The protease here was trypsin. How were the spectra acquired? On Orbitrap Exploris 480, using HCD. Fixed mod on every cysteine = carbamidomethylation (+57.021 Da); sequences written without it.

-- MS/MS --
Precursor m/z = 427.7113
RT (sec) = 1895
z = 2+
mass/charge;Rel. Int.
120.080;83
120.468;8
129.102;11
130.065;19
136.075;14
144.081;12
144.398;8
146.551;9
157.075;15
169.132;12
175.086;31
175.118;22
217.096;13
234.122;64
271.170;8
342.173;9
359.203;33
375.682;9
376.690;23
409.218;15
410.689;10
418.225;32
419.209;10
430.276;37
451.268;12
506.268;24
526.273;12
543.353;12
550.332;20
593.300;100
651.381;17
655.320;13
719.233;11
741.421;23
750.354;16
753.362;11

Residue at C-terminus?
Arginine (R)

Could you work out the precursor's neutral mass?
853.408 Da, where the mass equals 2 times (m/z − 1.00728).

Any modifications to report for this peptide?
No, none to report.

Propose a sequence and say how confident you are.
NFSFPSR [very likely]

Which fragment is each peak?
120.080	Imm-F
175.118	y1
234.122	a2
342.173	y3-NH3
359.203	y3
506.268	y4
593.300	y5

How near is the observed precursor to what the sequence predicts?
Error in ppm: -0.2 (calculated m/z 427.7114).

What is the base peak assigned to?
The ion at m/z 593.300 is y5, corresponding to the last 5 residues (SFPSR), charge 1+.

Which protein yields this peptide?
Cyclin-dependent kinase 2 (cdk-2, O61847), residues 194 to 200.

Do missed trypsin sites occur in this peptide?
Zero missed sites.